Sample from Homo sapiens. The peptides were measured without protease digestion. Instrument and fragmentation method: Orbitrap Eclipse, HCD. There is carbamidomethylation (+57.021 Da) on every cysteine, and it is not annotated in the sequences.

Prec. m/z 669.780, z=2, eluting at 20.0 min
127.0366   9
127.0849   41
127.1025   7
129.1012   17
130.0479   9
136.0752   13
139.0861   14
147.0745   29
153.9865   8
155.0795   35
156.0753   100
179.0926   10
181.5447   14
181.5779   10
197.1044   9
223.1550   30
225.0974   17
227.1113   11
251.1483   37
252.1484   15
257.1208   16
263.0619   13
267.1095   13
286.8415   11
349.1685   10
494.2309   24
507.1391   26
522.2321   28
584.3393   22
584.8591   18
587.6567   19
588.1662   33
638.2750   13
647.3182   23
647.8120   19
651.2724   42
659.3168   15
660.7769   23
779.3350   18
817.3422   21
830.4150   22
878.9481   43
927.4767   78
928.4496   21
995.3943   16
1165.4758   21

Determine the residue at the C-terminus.
Histidine, symbol H.

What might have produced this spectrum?
[-17.0265]-QVSSHEQSESTH
Confidence in the match: 99%

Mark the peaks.
y1 = 156.0753, y2 = 257.1208, b5 = 522.2321, b6 = 651.2724, p-H2O++ = 660.7769, b7 = 779.3350, y7 = 817.3422, b9 = 995.3943, b11-H2O = 1165.4758

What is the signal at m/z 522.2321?
mz=522.2321; ion=b5; description=the first 5 residues (QVSSH), charge 1+

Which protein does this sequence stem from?
Filaggrin (FLG, P20930), residues 1444 to 1455.

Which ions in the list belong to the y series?
y1, y2 and y7.